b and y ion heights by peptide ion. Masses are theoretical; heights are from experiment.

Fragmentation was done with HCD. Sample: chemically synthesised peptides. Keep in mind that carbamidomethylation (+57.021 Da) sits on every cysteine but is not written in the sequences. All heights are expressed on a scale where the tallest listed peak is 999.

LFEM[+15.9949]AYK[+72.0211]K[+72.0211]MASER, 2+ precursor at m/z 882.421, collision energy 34
175.119 618 y1
261.160 275 b2
304.162 948 y2
390.202 135 b3
391.194 231 y3
462.231 356 y4
537.238 45 b4
593.271 356 y5
793.387 594 y6
993.503 999 y7
1156.567 611 y8
1227.604 495 y9
1374.639 94 y10
1503.682 58 y11

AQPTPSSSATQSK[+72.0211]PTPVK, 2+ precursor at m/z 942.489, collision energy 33
147.113 100 y1
200.103 546 b2
246.181 27 y2
297.156 43 b3
343.234 355 y3
398.203 65 b4
444.282 36 y4
541.334 391 y5
741.451 126 y6
743.891 795 y14++
794.415 84 y15++
828.483 265 y7
842.941 133 y16++
928.437 68 b10
956.541 139 y8
1057.589 348 y9
1128.626 196 y10
1215.658 257 y11
1302.690 275 y12
1389.722 195 y13
1486.775 999 y14
1587.822 63 y15
1684.875 281 y16

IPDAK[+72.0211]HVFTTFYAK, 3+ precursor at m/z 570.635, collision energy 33
147.113 518 y1
211.144 61 b2
218.150 483 y2
315.168 256 y5++
367.695 100 b6++
381.213 388 y3
528.282 176 y4
557.290 196 y9++
629.329 225 y5
657.348 103 y10++
692.867 194 y11++
730.377 496 y6
734.383 136 b6
750.380 371 y12++
798.906 731 y13++
833.452 37 b7
877.445 999 y7
976.514 440 y8
1113.573 512 y9
1313.689 68 y10

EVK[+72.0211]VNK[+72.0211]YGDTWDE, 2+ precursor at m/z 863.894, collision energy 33
148.060 347 y1
263.087 906 y2
429.234 999 b3
449.167 165 y3
642.346 163 b5
842.462 453 b6
1005.525 173 b7

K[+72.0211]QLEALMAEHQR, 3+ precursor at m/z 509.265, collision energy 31
175.119 999 y1
220.622 52 y3++
303.178 21 y2
329.182 179 b2
386.182 291 y6++
440.236 271 y3
442.266 69 b3
478.243 93 y8++
479.257 27 b8++
542.764 92 y9++
569.279 109 y4
571.309 54 b4
599.306 148 y10++
612.308 46 b10++
640.316 496 y5
642.346 115 b5
755.430 26 b6
771.357 284 y6
884.441 69 y7
955.478 7 y8
1084.520 45 y9
1086.550 16 b9

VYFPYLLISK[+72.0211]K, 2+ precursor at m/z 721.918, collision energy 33
147.113 126 y1
263.139 848 b2
347.229 119 y2
410.207 30 b3
434.261 423 y3
517.318 309 y8++
547.345 354 y4
590.852 110 y9++
660.429 392 y5
773.513 341 y6
936.576 280 y7
1033.629 999 y8
1180.698 263 y9
1343.761 32 y10